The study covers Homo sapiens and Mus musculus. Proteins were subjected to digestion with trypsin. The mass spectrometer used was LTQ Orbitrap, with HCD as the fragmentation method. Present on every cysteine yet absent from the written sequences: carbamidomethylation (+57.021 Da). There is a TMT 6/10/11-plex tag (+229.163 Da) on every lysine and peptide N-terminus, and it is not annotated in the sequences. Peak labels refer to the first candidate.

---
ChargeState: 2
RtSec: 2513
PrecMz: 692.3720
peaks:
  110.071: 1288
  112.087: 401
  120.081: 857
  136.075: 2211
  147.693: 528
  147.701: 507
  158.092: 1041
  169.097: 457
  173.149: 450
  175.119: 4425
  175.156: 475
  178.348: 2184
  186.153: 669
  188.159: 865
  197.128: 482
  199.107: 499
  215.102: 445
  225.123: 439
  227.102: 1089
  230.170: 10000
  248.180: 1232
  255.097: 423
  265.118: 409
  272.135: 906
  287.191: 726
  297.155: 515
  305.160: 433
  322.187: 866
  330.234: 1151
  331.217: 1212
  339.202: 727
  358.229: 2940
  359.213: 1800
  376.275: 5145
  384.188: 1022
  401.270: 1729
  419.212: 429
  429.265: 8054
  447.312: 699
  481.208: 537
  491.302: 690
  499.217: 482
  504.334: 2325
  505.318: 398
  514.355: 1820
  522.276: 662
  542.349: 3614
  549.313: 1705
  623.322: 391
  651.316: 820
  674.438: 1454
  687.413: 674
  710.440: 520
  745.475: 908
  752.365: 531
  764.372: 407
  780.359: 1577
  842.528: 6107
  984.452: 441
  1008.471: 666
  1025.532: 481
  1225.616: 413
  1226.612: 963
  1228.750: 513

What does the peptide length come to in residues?
It has 7 residues.

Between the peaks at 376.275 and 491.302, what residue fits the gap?
For a gap of 115.027, the match is aspartate (D), with residue mass 115.027.

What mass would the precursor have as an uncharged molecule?
The m/z less the proton mass (1.00728), all multiplied by 2, is 1382.729 Da.

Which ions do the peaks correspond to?
230.17 → cleaved tag
376.28 → y1
136.08 → Y immonium
359.21 → b1
780.36 → b4
331.22 → a1
651.32 → b3
491.30 → y2
1008.47 → b6
522.28 → b2
752.37 → a4
1025.53 → y6
623.32 → a3

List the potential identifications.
{"EYEEIDK": "very high, 99%"}

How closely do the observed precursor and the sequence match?
The calculated m/z comes out at 692.3740, for an error of -2.9 ppm.

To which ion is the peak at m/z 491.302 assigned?
The peak at m/z 491.302 is assigned to y2, which represents the last 2 residues (DK), charge 1+.

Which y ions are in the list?
y1, y2 and y6.